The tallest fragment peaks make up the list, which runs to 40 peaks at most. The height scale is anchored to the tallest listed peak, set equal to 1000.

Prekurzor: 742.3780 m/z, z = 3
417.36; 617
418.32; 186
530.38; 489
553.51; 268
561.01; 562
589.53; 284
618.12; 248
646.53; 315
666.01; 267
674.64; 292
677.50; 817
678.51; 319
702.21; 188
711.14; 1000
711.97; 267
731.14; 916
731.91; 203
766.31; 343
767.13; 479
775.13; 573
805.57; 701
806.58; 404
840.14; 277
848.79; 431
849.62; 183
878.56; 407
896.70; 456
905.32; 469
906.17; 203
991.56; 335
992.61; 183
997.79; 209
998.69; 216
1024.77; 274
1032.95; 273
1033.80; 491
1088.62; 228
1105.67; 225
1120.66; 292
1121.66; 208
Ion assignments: {"417.36": "y3", "674.64": "y5", "646.53": "y10(2+)", "767.13": "y12(2+)", "905.32": "b15(2+)", "418.32": "y3 isotope"}
Best hit: LEGH[Carbamidomethyl]KAQIQTTWTAWNQR
Chance of being right: 15%
Alternative assignments: [Carbamidomethyl]-LEGHKAQIQTTWTAWNQR (confidence 10%); LE[Carbamidomethyl]GHKAQIQTTWTAWNQR (confidence 5%); LEGHK[Carbamidomethyl]AQIQTTWTAWNQR (confidence 5%); none of these (confidence 65%)
Too few site-determining ions to place the modification firmly.
Measured neutral mass: 2224.112 Da

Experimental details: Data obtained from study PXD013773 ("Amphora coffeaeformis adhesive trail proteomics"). The sample was obtained from Amphora coffeiformis. The sample: material: adhesive trail material. Digested with trypsin. Peptide fragmentation: CID. Fragments were measured at unit resolution, so match them within 0.5 m/z.